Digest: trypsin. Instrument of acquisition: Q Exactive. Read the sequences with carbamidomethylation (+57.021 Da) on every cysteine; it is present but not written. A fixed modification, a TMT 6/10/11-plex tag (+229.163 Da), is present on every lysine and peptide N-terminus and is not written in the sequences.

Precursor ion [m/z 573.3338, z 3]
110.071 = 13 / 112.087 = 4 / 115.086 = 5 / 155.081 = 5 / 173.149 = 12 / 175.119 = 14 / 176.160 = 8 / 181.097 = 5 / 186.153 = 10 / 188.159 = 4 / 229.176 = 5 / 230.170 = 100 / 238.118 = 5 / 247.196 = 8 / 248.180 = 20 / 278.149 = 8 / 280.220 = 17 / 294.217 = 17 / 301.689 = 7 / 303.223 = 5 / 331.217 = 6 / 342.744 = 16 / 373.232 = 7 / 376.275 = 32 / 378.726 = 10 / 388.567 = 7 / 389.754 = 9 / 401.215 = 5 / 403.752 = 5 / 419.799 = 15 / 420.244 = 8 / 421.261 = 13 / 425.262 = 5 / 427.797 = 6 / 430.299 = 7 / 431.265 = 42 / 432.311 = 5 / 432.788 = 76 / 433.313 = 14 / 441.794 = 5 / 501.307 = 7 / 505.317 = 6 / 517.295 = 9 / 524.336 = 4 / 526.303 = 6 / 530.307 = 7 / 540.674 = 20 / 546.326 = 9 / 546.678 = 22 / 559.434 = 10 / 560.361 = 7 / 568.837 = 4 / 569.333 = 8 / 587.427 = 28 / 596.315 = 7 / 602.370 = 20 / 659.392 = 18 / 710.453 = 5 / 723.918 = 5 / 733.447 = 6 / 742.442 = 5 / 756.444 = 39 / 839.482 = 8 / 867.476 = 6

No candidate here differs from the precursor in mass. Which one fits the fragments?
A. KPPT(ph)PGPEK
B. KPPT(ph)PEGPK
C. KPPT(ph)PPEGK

Best fit: A
Matching the b and y ions to the spectrum gives 11 for A, 8 for B and 8 for C.

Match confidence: secure
Fragment matches:
whole tag	230.17
b1^2	294.22
y3^2	301.69
b2^2	342.74
y1	376.28
y5^2	378.73
y6-98^2	420.24
b4-98^2	432.79
y2	505.32
y8-98^2	517.30
b5^2	530.31
p-98^3	540.67
a1	559.43
b1	587.43
y3	602.37
y4	659.39
y5	756.44
y6-98	839.48